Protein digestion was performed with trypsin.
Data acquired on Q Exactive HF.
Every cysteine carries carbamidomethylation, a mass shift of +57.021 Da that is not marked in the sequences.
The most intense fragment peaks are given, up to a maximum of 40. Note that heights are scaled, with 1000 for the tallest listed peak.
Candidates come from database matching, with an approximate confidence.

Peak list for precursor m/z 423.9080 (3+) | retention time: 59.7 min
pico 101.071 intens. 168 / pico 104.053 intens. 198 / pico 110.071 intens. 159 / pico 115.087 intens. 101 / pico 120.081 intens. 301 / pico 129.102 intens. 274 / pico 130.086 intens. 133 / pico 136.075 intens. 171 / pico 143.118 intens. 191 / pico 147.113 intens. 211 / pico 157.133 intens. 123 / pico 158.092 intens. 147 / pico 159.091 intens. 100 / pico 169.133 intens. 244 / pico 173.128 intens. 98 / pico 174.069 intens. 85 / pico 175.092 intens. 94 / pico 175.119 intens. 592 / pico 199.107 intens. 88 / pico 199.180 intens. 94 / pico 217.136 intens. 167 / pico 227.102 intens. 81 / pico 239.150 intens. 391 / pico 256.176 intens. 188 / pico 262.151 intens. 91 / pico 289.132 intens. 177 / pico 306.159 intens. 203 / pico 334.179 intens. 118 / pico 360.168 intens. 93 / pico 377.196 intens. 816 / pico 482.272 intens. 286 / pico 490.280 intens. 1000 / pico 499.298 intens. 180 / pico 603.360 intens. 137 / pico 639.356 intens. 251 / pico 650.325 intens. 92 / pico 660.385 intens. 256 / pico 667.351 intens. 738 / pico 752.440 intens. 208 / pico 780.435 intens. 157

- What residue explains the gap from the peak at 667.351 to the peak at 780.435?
  Gap: 113.084 | Match: leucine or isoleucine (L/I) | Residue mass: 113.084

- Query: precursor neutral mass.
  Computed: 1268.702 Da. Method: (m/z − 1.00728) × 3.

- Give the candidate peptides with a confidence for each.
  VRPEQGLLAMR (high, 99%)

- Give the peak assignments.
  490.280 y4
377.196 y3
667.351 b6
175.119 y1
239.150 b2-NH3
120.081 b2-NH3^2
482.272 b4
660.385 y6
639.356 a6
752.440 a7
306.159 y2
104.053 imm. M
256.176 b2
289.132 y2-NH3
101.071 imm. Q
780.435 b7
158.092 y1-NH3
603.360 y5
334.179 b6^2
360.168 y3-NH3
650.325 b6-NH3
199.107 int. PE-CO
227.102 int. PE

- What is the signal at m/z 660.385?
  The ion observed at m/z 660.385 is y6. It represents the last 6 residues (GLLAMR), charge 1+.

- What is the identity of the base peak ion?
  m/z 490.280, ion y4, the last 4 residues (LAMR), charge 1+.